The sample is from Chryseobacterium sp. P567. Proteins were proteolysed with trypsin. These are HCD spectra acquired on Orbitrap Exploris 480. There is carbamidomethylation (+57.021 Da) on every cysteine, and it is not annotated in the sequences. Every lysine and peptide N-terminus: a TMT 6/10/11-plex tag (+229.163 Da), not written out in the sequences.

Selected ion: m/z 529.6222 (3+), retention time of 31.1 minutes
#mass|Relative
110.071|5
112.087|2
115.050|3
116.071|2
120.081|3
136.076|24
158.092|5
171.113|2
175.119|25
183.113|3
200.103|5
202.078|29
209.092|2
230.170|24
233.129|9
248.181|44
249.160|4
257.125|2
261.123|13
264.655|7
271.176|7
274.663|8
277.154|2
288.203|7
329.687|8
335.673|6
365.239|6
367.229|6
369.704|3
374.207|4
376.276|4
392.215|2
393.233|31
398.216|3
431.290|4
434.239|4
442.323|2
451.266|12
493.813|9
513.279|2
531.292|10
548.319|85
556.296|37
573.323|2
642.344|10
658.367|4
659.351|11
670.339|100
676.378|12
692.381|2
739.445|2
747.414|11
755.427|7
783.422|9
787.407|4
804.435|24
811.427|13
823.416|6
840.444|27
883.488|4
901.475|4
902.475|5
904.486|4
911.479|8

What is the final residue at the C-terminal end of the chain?
Arginine (R).

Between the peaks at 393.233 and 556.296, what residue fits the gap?
The separation is 163.063, consistent with tyrosine (Y) at residue mass 163.063.

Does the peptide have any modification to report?
No.

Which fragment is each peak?
- y1 +R, 175.119
- y2 +L, 288.203
- y3 +Y, 451.266
- y4 +P, 548.319
- y4++, 274.663
- y5 +Q, 676.378
- y6 +A, 747.414
- y6++, 374.207
- y7 +G, 804.435
- b1 +Y, 393.233
- b2 +Y, 556.296
- b3 +N, 670.339
- b4 +L, 783.422
- b5 +G, 840.444
- b6 +A, 911.479
- y1-NH3, 158.092
- y2-NH3, 271.176
- y3-NH3, 434.239
- y4-NH3, 531.292
- y5-NH3, 659.351
- y7-NH3, 787.407
- b5-NH3, 823.416
- a1, 365.239
- a3, 642.344
- a4, 755.427
- a6, 883.488
- internal-LG, 171.113
- internal-AQ, 200.103
- internal-PY-CO, 233.129
- internal-YL-CO, 249.160
- internal-GAQ, 257.125
- internal-PY, 261.123
- internal-YL, 277.154
- immonium R-NH3, 112.087
- immonium Y, 136.076
- cleaved tag, 230.170

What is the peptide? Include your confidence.
YYNLGAQPYLR, 0.99

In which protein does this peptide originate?
T9SS C-terminal target domain-containing protein (EG352_19575, A0AAD1DXG0, Chryseobacterium indologenes), residues 412 to 422.